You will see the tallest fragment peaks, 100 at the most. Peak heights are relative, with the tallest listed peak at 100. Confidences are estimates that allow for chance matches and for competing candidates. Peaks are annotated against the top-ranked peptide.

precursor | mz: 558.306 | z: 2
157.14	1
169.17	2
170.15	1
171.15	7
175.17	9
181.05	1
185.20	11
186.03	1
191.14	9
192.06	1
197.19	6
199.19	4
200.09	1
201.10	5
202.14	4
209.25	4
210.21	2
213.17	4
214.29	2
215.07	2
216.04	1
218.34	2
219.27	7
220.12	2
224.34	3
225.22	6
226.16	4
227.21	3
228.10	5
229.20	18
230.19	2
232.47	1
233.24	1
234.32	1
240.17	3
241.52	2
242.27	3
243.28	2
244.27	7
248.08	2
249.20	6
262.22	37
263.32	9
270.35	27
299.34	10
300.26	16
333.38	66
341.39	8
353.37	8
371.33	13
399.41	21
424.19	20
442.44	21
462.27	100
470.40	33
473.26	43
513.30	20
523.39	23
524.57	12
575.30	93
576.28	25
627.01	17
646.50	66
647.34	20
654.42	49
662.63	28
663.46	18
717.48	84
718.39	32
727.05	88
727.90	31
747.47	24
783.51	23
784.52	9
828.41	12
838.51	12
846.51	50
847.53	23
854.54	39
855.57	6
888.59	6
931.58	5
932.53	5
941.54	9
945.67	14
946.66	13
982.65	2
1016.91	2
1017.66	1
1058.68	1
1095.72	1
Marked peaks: 175.17 is y1 +R, 262.22 is y2 +S, 333.38 is y3 +A, 462.27 is y4 +E, 575.30 is y5 +I, 646.50 is y6 +A, 717.48 is y7 +A, 846.51 is y8 +E, 945.67 is y9 +V, 473.26 is y9++, 171.15 is b2 +GI, 270.35 is b3 +V, 399.41 is b4 +E, 470.40 is b5 +A, 654.42 is b7 +AI, 783.51 is b8 +E, 854.54 is b9 +A, 941.54 is b10 +S, 244.27 is y2-H2O, 828.41 is y8-H2O, 523.39 is b6-H2O, 242.27 is a3, 371.33 is a4, 576.28 is y5 iso1, 647.34 is y6 iso1, 718.39 is y7 iso1, 784.52 is b8 iso1, 847.53 is y8 iso1, 855.57 is b9 iso1
Best match: GIVEAAIEASR
Estimated confidence: almost certain
Modified residues: none | Calculated mass: 1114.5982 Da

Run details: The digest was prepared with trypsin. The instrument in this experiment was LTQ Orbitrap Velos. Fragment masses are of low resolution, good to about 0.5 m/z.